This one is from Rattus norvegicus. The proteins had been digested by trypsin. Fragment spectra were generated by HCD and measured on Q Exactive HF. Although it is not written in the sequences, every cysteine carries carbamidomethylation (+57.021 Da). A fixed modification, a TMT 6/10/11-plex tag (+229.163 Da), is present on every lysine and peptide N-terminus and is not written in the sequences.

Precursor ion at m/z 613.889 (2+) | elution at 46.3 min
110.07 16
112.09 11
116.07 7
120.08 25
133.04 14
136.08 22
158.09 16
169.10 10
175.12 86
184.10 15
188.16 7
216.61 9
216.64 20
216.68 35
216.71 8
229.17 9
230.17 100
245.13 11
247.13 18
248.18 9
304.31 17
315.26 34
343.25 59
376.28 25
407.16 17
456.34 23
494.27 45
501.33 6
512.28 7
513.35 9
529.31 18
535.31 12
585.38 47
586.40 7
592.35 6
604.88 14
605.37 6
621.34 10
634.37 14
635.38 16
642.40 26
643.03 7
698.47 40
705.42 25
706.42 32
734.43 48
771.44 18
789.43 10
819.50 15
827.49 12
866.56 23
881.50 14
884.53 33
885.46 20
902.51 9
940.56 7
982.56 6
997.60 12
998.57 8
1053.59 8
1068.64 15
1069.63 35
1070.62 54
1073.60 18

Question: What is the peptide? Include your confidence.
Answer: LLEIPAVSR - 99%

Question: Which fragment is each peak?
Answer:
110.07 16 n/a
112.09 11 immonium R-NH3
116.07 7 n/a
120.08 25 n/a
133.04 14 n/a
136.08 22 n/a
158.09 16 y1-NH3
169.10 10 n/a
175.12 86 y1
184.10 15 n/a
188.16 7 n/a
216.61 9 n/a
216.64 20 n/a
216.68 35 n/a
216.71 8 n/a
229.17 9 n/a
230.17 100 intact tag
245.13 11 y2-NH3
247.13 18 n/a
248.18 9 n/a
304.31 17 n/a
315.26 34 a1
343.25 59 b1
376.28 25 n/a
407.16 17 n/a
456.34 23 b2
494.27 45 n/a
501.33 6 n/a
512.28 7 y5-NH3
513.35 9 n/a
529.31 18 y5
535.31 12 n/a
585.38 47 b3
586.40 7 n/a
592.35 6 n/a
604.88 14 precursor-H2O^2+
605.37 6 precursor-NH3^2+
621.34 10 n/a
634.37 14 n/a
635.38 16 n/a
642.40 26 y6
643.03 7 n/a
698.47 40 b4
705.42 25 n/a
706.42 32 n/a
734.43 48 n/a
771.44 18 y7
789.43 10 n/a
819.50 15 n/a
827.49 12 n/a
866.56 23 b6
881.50 14 n/a
884.53 33 y8
885.46 20 n/a
902.51 9 n/a
940.56 7 n/a
982.56 6 n/a
997.60 12 n/a
998.57 8 n/a
1053.59 8 n/a
1068.64 15 n/a
1069.63 35 n/a
1070.62 54 n/a
1073.60 18 n/a

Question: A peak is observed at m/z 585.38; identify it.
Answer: The signal at m/z 585.38 corresponds to b3, namely the first 3 residues (LLE), charge 1+.

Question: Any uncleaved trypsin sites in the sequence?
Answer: None present.

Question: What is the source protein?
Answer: Zinc finger and BTB domain-containing protein 7A (Zbtb7a, Q9QZ48), residues 113 to 121.

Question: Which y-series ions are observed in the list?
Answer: y1, y5, y6, y7 and y8.